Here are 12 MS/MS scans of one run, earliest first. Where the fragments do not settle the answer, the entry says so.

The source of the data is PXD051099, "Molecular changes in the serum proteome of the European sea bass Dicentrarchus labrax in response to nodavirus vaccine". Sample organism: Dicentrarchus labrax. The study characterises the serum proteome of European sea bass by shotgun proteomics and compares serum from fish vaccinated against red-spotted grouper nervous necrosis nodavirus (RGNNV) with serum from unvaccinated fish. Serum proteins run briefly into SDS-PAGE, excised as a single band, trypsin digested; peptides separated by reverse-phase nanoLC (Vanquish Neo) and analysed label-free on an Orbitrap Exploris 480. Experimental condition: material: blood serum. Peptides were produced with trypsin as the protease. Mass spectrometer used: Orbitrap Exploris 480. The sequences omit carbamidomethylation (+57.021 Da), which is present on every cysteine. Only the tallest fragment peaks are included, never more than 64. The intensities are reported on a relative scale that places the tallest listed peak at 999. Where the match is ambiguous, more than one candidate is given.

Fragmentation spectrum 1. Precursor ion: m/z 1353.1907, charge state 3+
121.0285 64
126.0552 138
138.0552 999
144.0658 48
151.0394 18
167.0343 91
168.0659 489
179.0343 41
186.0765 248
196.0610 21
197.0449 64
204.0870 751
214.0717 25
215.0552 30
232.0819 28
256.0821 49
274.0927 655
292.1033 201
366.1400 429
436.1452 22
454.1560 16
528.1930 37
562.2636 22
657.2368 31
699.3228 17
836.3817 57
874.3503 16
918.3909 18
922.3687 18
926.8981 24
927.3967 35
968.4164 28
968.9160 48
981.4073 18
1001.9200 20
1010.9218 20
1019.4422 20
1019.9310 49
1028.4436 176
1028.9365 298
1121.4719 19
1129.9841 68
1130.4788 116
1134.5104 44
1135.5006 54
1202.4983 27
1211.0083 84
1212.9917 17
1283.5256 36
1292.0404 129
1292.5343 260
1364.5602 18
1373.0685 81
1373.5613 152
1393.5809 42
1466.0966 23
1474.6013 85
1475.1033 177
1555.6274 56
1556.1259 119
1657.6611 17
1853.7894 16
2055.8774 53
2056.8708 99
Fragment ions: 562.2636 [y4], 699.3228 [y5], 836.3817 [y6], 1134.5104 [y9], 1393.5809 [y12], 138.0552 [HexNAc fragment oxonium], 144.0658 [HexNAc fragment oxonium], 168.0659 [HexNAc-2H2O oxonium], 186.0765 [HexNAc-H2O oxonium], 204.0870 [HexNAc oxonium], 274.0927 [NeuAc-H2O oxonium], 292.1033 [NeuAc oxonium], 366.1400 [HexHexNAc oxonium], 528.1930 [Hex2HexNAc oxonium], 657.2368 [HexHexNAcNeuAc oxonium], 926.8981 [Y0^2], 1028.4436 [Y1^2], 1129.9841 [Y2^2], 1211.0083 [Y3^2], 1292.0404 [Y4^2], 1373.0685 [Y5^2], 2055.8774 [Y1], 927.3967 [Y0^2 13C], 1028.9365 [Y1^2 13C], 1130.4788 [Y2^2 13C], 1292.5343 [Y4^2 13C], 1373.5613 [Y5^2 13C], 2056.8708 [Y1 13C]
Best candidate: AHN[+2204.7724]HSGDSPNHHHDYK (prob. 90%)
Monoisotopic mass: 4056.5510 Da; Precursor error: -0.2 ppm; Order not shown by the fragments: A1-H4, S5-D7, S8-N10, H13-K16

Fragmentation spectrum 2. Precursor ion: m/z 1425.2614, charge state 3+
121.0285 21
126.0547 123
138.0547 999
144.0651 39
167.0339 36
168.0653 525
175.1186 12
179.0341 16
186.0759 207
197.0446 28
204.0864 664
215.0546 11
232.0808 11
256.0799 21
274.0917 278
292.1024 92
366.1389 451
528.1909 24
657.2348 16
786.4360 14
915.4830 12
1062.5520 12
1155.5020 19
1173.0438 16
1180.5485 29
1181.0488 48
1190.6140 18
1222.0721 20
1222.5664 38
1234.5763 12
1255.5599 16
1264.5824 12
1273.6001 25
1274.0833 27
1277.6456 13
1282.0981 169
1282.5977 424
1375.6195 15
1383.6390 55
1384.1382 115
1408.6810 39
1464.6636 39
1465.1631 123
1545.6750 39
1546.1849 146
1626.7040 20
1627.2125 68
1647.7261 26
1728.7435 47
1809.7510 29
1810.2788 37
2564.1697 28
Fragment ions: 175.1186 [y1], 786.4360 [b7], 915.4830 [b8], 1062.5520 [b9], 1190.6140 [b10], 1277.6456 [b11], 1408.6810 [b12], 138.0547 [HexNAc fragment oxonium], 144.0651 [HexNAc fragment oxonium], 168.0653 [HexNAc-2H2O oxonium], 186.0759 [HexNAc-H2O oxonium], 204.0864 [HexNAc oxonium], 274.0917 [NeuAc-H2O oxonium], 292.1024 [NeuAc oxonium], 366.1389 [HexHexNAc oxonium], 528.1909 [Hex2HexNAc oxonium], 657.2348 [HexHexNAcNeuAc oxonium], 1180.5485 [Y0^2], 1282.0981 [Y1^2], 1383.6390 [Y2^2], 1464.6636 [Y3^2], 1545.6750 [Y4^2], 1626.7040 [Y5^2], 1181.0488 [Y0^2 13C], 1282.5977 [Y1^2 13C], 1384.1382 [Y2^2 13C], 1465.1631 [Y3^2 13C], 1627.2125 [Y5^2 13C]
Best candidate: TKAVEEKEFQSMPN[+1913.6770]CTSAFR (prob. 90%)
Monoisotopic mass: 4272.7707 Da; Precursor error: -1.9 ppm; Order not shown by the fragments: T1-K7, P13-F19

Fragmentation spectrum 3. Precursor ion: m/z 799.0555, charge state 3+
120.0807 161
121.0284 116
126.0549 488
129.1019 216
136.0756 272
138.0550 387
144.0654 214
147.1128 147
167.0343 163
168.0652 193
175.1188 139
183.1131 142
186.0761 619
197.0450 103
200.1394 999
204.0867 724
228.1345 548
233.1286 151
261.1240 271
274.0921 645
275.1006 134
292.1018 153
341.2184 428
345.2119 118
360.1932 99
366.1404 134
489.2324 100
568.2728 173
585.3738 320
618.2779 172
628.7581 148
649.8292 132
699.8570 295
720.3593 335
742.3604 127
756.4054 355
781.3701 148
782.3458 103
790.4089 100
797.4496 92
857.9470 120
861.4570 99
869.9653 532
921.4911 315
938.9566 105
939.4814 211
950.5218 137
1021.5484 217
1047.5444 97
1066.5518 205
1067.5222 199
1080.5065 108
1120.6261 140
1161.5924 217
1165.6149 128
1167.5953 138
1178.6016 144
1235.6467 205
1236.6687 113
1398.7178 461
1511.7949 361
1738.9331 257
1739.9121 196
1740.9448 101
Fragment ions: 147.1128 [y1], 345.2119 [y3], 950.5218 [y9], 1021.5484 [y10], 1120.6261 [y11], 1235.6467 [y12], 1398.7178 [y13], 699.8570 [y13^2], 1511.7949 [y14], 756.4054 [y14^2], 228.1345 [b2], 341.2184 [b3], 129.1019 [y1-H2O], 200.1394 [a2], 138.0550 [HexNAc fragment oxonium], 144.0654 [HexNAc fragment oxonium], 168.0652 [HexNAc-2H2O oxonium], 186.0761 [HexNAc-H2O oxonium], 204.0867 [HexNAc oxonium], 274.0921 [NeuAc-H2O oxonium], 292.1018 [NeuAc oxonium], 366.1404 [HexHexNAc oxonium], 869.9653 [Y0^2], 1738.9331 [Y0], 136.0756 [immonium Y]
Best candidate: NLLYDVASTTKSTPTK, carrying O-linked sugar of composition HexNAc1Hex1NeuAc1 (+656.228 Da) at an undetermined site (prob. 90%)

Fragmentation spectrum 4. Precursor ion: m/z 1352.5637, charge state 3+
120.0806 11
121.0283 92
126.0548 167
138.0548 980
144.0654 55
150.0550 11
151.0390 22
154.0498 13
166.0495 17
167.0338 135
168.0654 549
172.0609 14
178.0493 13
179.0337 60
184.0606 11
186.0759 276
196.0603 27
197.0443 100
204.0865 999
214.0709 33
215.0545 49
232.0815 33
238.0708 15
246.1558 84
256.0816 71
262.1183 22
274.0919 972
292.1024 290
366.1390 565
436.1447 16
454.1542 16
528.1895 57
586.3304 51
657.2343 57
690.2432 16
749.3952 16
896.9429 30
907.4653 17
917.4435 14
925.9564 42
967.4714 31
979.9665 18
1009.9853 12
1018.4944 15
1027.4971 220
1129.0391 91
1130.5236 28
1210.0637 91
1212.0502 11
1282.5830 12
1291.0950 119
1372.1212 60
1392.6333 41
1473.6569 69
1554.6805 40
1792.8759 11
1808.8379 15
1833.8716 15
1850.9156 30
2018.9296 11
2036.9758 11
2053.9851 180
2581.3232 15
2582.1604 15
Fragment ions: 246.1558 [y2], 586.3304 [y5], 749.3952 [y6], 907.4653 [y8], 262.1183 [b2], 138.0548 [HexNAc fragment oxonium], 144.0654 [HexNAc fragment oxonium], 168.0654 [HexNAc-2H2O oxonium], 186.0759 [HexNAc-H2O oxonium], 204.0865 [HexNAc oxonium], 274.0919 [NeuAc-H2O oxonium], 292.1024 [NeuAc oxonium], 366.1390 [HexHexNAc oxonium], 528.1895 [Hex2HexNAc oxonium], 657.2343 [HexHexNAcNeuAc oxonium], 925.9564 [Y0^2], 1027.4971 [Y1^2], 1129.0391 [Y2^2], 1210.0637 [Y3^2], 1291.0950 [Y4^2], 1372.1212 [Y5^2], 1850.9156 [Y0], 2053.9851 [Y1], 120.0806 [immonium F]
Best candidate: FNPVSGEVN[+2204.7724]GTYPKDAR (prob. 90%)
Monoisotopic mass: 4054.6683 Da; Precursor error: +0.2 ppm; Order not shown by the fragments: F1-N2, P3-N9, G10-T11, P13-D15, A16-R17

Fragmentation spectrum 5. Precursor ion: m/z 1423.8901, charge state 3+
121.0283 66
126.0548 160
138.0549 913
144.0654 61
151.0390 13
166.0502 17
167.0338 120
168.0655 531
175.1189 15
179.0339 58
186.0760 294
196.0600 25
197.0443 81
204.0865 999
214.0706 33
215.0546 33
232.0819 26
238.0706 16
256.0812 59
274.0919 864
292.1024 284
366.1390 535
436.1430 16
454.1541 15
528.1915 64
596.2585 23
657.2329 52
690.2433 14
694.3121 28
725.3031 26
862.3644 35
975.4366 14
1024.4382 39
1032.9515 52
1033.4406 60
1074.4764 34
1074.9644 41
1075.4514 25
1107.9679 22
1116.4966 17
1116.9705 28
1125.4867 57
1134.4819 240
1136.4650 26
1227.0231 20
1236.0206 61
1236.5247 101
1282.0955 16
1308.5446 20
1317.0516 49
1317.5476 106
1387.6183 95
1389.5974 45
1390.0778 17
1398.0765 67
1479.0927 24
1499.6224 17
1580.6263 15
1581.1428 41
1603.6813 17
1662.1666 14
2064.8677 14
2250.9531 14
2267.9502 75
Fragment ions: 175.1189 [y1], 596.2585 [y4], 725.3031 [y5], 862.3644 [y6], 975.4366 [y7], 1387.6183 [y11], 694.3121 [y11^2], 1603.6813 [y13], 1499.6224 [y12-NH3], 138.0549 [HexNAc fragment oxonium], 144.0654 [HexNAc fragment oxonium], 168.0655 [HexNAc-2H2O oxonium], 186.0760 [HexNAc-H2O oxonium], 204.0865 [HexNAc oxonium], 274.0919 [NeuAc-H2O oxonium], 292.1024 [NeuAc oxonium], 366.1390 [HexHexNAc oxonium], 528.1915 [Hex2HexNAc oxonium], 657.2329 [HexHexNAcNeuAc oxonium], 1032.9515 [Y0^2], 1134.4819 [Y1^2], 1236.0206 [Y2^2], 1317.0516 [Y3^2], 1398.0765 [Y4^2], 1479.0927 [Y5^2], 2064.8677 [Y0], 2267.9502 [Y1], 1236.5247 [Y2^2 13C], 1317.5476 [Y3^2 13C]
Best candidate: EFNASEPNSNLHENFCR and an N-glycan of composition HexNAc4Hex5NeuAc2 (+2204.772 Da), position not fixed by the fragments (prob. 90%)

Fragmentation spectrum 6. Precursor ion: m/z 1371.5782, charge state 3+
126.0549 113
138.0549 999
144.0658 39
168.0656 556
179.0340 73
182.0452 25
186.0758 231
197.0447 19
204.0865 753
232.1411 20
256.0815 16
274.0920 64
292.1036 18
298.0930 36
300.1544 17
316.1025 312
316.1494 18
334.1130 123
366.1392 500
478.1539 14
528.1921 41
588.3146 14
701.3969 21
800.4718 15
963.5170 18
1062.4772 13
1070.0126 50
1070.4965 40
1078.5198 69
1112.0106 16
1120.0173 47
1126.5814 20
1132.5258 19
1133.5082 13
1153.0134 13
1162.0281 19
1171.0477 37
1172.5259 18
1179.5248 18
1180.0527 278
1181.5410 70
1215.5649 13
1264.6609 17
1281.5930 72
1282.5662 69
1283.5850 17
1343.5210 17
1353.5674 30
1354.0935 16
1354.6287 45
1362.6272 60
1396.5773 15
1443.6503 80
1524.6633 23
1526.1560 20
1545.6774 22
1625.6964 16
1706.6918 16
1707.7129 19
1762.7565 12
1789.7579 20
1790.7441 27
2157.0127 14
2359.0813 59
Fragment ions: 232.1411 [y2], 588.3146 [y5], 701.3969 [y6], 800.4718 [y7], 963.5170 [y8], 1126.5814 [y9], 138.0549 [HexNAc fragment oxonium], 144.0658 [HexNAc fragment oxonium], 168.0656 [HexNAc-2H2O oxonium], 186.0758 [HexNAc-H2O oxonium], 204.0865 [HexNAc oxonium], 274.0920 [NeuAc-H2O oxonium], 292.1036 [NeuAc oxonium], 366.1392 [HexHexNAc oxonium], 528.1921 [Hex2HexNAc oxonium], 1078.5198 [Y0^2], 1180.0527 [Y1^2], 1281.5930 [Y2^2], 1362.6272 [Y3^2], 1443.6503 [Y4^2], 1524.6633 [Y5^2], 2359.0813 [Y1]
Best candidate: FNQN[+1954.7036]SSNTHYYVLQEVGR at M+2 (prob. 90%)
Monoisotopic mass: 4109.7119 Da; Order not shown by the fragments: F1-H9, Q14-V16, G17-R18

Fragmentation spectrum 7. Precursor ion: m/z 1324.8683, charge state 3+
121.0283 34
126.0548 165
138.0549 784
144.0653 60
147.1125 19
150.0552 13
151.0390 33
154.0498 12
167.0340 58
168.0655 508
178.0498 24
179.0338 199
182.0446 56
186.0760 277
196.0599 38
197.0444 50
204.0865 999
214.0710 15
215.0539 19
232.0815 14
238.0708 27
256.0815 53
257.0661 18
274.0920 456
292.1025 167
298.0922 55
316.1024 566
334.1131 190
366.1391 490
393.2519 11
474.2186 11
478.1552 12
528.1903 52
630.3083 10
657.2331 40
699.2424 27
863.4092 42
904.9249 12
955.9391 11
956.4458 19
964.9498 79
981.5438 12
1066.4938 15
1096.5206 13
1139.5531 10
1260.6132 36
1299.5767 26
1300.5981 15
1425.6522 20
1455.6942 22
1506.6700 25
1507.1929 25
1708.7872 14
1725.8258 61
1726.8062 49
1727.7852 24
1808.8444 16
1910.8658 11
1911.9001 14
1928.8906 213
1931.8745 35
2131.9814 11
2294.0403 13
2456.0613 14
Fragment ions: 147.1125 [y1], 393.2519 [y3], 474.2186 [b5], 630.3083 [b7], 138.0549 [HexNAc fragment oxonium], 144.0653 [HexNAc fragment oxonium], 168.0655 [HexNAc-2H2O oxonium], 186.0760 [HexNAc-H2O oxonium], 204.0865 [HexNAc oxonium], 274.0920 [NeuAc-H2O oxonium], 292.1025 [NeuAc oxonium], 366.1391 [HexHexNAc oxonium], 528.1903 [Hex2HexNAc oxonium], 657.2331 [HexHexNAcNeuAc oxonium], 863.4092 [Y0^2], 964.9498 [Y1^2], 1066.4938 [Y2^2], 1928.8906 [Y1], 2131.9814 [Y2], 2456.0613 [Y4]
Best candidate: LSGTDGVCAN[+2245.7990]ETQFVK at M+1 (prob. 90%)
Monoisotopic mass: 3970.6029 Da; Order not shown by the fragments: L1-D5, G6-V7, C8-Q13, F14-V15

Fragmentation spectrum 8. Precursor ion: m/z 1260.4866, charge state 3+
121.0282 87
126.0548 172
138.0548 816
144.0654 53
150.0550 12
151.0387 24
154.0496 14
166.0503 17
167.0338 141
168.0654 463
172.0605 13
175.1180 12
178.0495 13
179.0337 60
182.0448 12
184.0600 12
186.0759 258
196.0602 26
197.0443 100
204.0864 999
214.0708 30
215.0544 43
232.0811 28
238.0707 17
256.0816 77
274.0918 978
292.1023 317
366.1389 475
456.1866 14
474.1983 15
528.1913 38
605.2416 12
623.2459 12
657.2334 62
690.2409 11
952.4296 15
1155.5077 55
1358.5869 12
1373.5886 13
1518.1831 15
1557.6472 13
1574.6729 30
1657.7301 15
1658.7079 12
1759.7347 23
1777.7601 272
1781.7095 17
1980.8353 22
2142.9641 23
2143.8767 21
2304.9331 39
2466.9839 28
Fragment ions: none
Best candidate: no reliable match

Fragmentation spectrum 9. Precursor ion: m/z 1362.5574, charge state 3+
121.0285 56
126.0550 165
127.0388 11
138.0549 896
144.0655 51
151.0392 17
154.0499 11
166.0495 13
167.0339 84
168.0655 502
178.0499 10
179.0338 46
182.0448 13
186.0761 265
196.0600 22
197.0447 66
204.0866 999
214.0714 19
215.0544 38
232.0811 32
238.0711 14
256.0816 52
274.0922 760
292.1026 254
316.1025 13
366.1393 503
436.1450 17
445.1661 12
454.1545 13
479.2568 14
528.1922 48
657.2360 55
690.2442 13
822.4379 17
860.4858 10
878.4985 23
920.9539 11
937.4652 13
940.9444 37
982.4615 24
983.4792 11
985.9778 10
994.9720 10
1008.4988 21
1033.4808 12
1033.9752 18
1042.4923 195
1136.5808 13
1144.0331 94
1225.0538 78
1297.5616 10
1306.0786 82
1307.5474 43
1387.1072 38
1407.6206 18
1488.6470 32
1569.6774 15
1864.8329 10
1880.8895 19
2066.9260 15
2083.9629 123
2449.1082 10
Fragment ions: 479.2568 [y4], 822.4379 [y7], 937.4652 [y8], 1008.4988 [y9], 1136.5808 [y10], 1569.6774 [b15-H2O], 138.0549 [HexNAc fragment oxonium], 144.0655 [HexNAc fragment oxonium], 168.0655 [HexNAc-2H2O oxonium], 186.0761 [HexNAc-H2O oxonium], 204.0866 [HexNAc oxonium], 274.0922 [NeuAc-H2O oxonium], 292.1026 [NeuAc oxonium], 366.1393 [HexHexNAc oxonium], 528.1922 [Hex2HexNAc oxonium], 657.2360 [HexHexNAcNeuAc oxonium], 940.9444 [Y0^2], 1042.4923 [Y1^2], 1144.0331 [Y2^2], 1225.0538 [Y3^2], 1306.0786 [Y4^2], 1387.1072 [Y5^2], 1880.8895 [Y0], 2083.9629 [Y1], 2449.1082 [Y3]
Best candidate: DEGN[+2204.7724]DTLKADTIENAFK (prob. 90%)
Monoisotopic mass: 4084.6524 Da; Precursor error: -0.5 ppm; Order not shown by the fragments: D1-L7, T11-E13, N14-K17

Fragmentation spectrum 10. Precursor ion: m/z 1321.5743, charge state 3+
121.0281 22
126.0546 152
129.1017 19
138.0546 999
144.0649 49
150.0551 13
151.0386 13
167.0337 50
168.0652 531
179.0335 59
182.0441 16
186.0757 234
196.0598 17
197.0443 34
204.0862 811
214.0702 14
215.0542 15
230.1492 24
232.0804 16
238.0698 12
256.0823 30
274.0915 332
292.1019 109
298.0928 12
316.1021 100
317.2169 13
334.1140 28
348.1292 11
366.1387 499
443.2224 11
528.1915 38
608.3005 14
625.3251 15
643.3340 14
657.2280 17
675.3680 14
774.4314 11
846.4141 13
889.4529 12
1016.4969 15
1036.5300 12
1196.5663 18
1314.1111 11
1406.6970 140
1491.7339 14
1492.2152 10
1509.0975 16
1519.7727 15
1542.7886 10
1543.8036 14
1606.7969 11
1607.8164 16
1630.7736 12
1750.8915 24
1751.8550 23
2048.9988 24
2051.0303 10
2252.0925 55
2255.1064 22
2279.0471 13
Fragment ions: 317.2169 [y3], 675.3680 [y7], 774.4314 [y8], 889.4529 [y9], 1036.5300 [y10], 1196.5663 [y11], 1406.6970 [y13], 1519.7727 [y14], 1606.7969 [y15], 443.2224 [b4], 643.3340 [b6], 129.1017 [y1-H2O], 625.3251 [b6-H2O], 138.0546 [HexNAc fragment oxonium], 144.0649 [HexNAc fragment oxonium], 168.0652 [HexNAc-2H2O oxonium], 186.0757 [HexNAc-H2O oxonium], 204.0862 [HexNAc oxonium], 274.0915 [NeuAc-H2O oxonium], 292.1019 [NeuAc oxonium], 366.1387 [HexHexNAc oxonium], 528.1915 [Hex2HexNAc oxonium], 657.2280 [HexHexNAcNeuAc oxonium], 2048.9988 [Y0], 2252.0925 [Y1]
Best candidate: TVN[+1913.6770]QSLPLCFDVSGDVGLK (prob. 90%)
Monoisotopic mass: 3961.7019 Da; Precursor error: -0.2 ppm; Order not shown by the fragments: T1-Q4, P7-L8, S13-V16, G17-K19

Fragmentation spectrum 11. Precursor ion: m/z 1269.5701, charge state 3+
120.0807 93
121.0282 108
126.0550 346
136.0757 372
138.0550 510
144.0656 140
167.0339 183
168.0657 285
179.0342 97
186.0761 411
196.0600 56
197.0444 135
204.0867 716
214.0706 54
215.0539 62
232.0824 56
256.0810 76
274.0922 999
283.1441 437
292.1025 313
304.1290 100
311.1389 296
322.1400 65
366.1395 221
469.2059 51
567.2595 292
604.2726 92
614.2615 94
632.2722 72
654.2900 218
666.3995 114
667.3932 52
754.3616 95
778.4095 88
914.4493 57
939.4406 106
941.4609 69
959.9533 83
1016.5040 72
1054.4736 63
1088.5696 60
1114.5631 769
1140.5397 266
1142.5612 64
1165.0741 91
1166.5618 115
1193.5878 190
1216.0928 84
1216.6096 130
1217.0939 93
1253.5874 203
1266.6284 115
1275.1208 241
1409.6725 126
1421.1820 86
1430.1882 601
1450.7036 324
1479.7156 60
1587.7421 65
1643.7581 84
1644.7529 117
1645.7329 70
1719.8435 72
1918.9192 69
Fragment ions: 567.2595 [y4], 654.2900 [y5], 914.4493 [y7], 1140.5397 [y9], 1450.7036 [y13], 1587.7421 [y14], 1918.9192 [y17], 959.9533 [y17^2], 1016.5040 [y18^2], 1114.5631 [y20^2], 1165.0741 [y21^2], 1193.5878 [y22^2], 1275.1208 [y23^2], 311.1389 [b2], 632.2722 [b5], 1409.6725 [b12], 1719.8435 [b16], 1266.6284 [y23-NH3^2], 614.2615 [b5-H2O], 283.1441 [a2], 604.2726 [a5], 138.0550 [HexNAc fragment oxonium], 144.0656 [HexNAc fragment oxonium], 168.0657 [HexNAc-2H2O oxonium], 186.0761 [HexNAc-H2O oxonium], 204.0867 [HexNAc oxonium], 274.0922 [NeuAc-H2O oxonium], 292.1025 [NeuAc oxonium], 366.1395 [HexHexNAc oxonium], 1430.1882 [Y0^2], 304.1290 [int. YGT-H2O], 322.1400 [int. YGT], 469.2059 [int. FYGT], 120.0807 [immonium F], 136.0757 [immonium Y]
Best candidate: YFYGTPVITTEHPGGVPEFISPCYK with O-linked sugar of composition HexNAc1Hex1NeuAc2 (+947.323 Da); the site is not settled (prob. 90%)

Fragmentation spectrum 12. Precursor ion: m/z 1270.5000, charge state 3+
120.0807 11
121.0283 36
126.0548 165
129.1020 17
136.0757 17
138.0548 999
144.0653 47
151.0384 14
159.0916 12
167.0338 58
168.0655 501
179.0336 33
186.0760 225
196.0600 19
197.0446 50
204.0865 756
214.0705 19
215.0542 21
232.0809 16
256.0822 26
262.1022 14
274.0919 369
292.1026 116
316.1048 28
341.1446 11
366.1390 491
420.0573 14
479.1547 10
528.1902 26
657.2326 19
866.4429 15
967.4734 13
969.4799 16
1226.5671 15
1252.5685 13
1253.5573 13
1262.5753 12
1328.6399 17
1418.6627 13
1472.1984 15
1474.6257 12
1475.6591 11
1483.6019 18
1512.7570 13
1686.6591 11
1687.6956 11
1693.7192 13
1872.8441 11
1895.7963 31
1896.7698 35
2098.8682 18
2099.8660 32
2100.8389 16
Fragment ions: 262.1022 [y2], 479.1547 [y4], 1693.7192 [y15], 866.4429 [b8], 138.0548 [HexNAc fragment oxonium], 144.0653 [HexNAc fragment oxonium], 168.0655 [HexNAc-2H2O oxonium], 186.0760 [HexNAc-H2O oxonium], 204.0865 [HexNAc oxonium], 274.0919 [NeuAc-H2O oxonium], 292.1026 [NeuAc oxonium], 366.1390 [HexHexNAc oxonium], 528.1902 [Hex2HexNAc oxonium], 657.2326 [HexHexNAcNeuAc oxonium], 1895.7963 [Y0], 2098.8682 [Y1], 341.1446 [int. PEN], 2099.8660 [Y1 13C]
Best candidate: MAPLPEN[+1913.6770]ITSTMMGCQD (prob. 90%)
Monoisotopic mass: 3808.4704 Da; Precursor error: +2.1 ppm; Order not shown by the fragments: M1-A2, P3-I8, T9-M13, G14-C15, Q16-D17